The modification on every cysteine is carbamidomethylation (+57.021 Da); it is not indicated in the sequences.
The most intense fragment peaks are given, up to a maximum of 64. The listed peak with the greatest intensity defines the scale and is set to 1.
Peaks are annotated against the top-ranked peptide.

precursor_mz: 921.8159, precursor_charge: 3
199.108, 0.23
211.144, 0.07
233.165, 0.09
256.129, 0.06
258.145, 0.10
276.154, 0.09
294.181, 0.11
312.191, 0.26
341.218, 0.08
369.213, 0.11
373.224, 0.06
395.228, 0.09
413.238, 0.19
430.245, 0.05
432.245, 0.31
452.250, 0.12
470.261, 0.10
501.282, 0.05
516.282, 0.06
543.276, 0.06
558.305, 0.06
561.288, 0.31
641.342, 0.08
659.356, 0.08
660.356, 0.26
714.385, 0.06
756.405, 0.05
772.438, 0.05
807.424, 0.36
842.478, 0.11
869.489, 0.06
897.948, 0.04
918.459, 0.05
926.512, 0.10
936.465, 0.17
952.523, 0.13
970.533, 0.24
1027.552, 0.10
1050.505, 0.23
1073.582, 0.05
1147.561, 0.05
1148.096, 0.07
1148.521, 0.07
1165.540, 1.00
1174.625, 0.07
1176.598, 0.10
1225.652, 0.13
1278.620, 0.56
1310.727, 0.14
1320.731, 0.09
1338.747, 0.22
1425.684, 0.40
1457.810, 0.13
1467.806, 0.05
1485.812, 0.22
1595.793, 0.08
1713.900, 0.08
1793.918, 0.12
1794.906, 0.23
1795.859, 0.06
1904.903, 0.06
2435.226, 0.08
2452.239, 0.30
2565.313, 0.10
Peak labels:
y_2+ +EK: 276.154
y_4+ +GV: 432.245
y_5+ +E: 561.288
y_6+ +V: 660.356
y_7+ +F: 807.424
y_8+ +E: 936.465
y_9+ +N: 1050.505
y_10+ +N(deam): 1165.540
y_11+ +I: 1278.620
y_12+ +F: 1425.684
y_14+ +GL: 1595.793
y_22+: 2452.239
y_23+ +I: 2565.313
b_2+ +TP: 199.108
b_3+ +I: 312.191
b_4+ +T: 413.238
b_5+ +G: 470.261
b_7+ +PF: 714.385
b_8+ +K: 842.478
b_9+ +Q: 970.533
b_12+ +PTG: 1225.652
b_13+ +L: 1338.747
b_14+ +F: 1485.812
y_2-H2O+: 258.145
y_5-H2O+: 543.276
y_8-H2O+: 918.459
y_10-NH3+: 1148.521
y_22-NH3+: 2435.226
b_3-H2O+: 294.181
b_4-H2O+: 395.228
b_5-H2O+: 452.250
b_9-H2O+: 952.523
b_13-H2O+: 1320.731
b_14-H2O+: 1467.806
a_14+: 1457.810
internal PI: 211.144
internal TGP: 256.129
internal PITG: 369.213
internal PFK: 373.224
internal GPFK: 430.245
internal PFKQ: 501.282
internal PTGLF: 516.282
Interpretation: TPITGPFKQPTGLFIN(deam)NEFVEGVEK, probability 95%
Modified residues: deamidation on N16
Elemental formula: C128H195N29O39
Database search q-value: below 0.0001
Source protein: Aldehyde dehydrogenase (SMACR_08869, A0A8S8ZEQ2)
Position in protein: 11-35

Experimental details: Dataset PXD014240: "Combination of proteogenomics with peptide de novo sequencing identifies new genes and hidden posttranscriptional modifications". The sample comes from Sordaria macrospora. The sample: strain: R19027 (wild type); genotype: wild type; genome: PRJNA391581; material: mycelium; time: 7 days; medium: BMM liquid medium; method: trypsin digestion, pH 8. Digest: trypsin.